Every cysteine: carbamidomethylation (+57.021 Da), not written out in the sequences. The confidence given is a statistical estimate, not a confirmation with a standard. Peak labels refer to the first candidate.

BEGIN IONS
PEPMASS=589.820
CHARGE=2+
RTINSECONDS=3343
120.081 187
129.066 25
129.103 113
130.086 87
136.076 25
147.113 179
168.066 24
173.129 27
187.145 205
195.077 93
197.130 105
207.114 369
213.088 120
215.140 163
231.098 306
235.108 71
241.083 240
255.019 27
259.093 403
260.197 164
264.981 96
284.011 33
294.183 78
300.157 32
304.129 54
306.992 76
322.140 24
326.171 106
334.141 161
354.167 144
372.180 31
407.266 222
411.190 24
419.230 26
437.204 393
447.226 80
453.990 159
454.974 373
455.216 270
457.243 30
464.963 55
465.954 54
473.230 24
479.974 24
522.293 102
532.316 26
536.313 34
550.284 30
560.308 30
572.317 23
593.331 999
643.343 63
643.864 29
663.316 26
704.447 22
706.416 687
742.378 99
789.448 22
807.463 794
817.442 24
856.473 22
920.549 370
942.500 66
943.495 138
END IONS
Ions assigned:
* 120.081 = imm(F)
* 129.103 = y1-H2O
* 130.086 = y1-NH3
* 147.113 = y1
* 187.145 = LT-CO internal
* 197.130 = LT-H2O internal
* 215.140 = LT internal
* 231.098 = a2
* 241.083 = b2-H2O
* 259.093 = b2
* 260.197 = y2
* 300.157 = LGE internal
* 334.141 = GEF internal
* 354.167 = b3-H2O
* 372.180 = b3
* 407.266 = y3
* 447.226 = LGEF internal
* 455.216 = b4-H2O
* 473.230 = b4
* 536.313 = y4
* 593.331 = y5
* 706.416 = y6
* 789.448 = y7-H2O
* 807.463 = y7
* 920.549 = y8
Call: EELTLGEFLK
Posterior probability: 0.99
Modifications: none
Theoretical neutral mass: 1177.6231 Da

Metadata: The sample originates from Homo sapiens. Acquired with HCD fragmentation.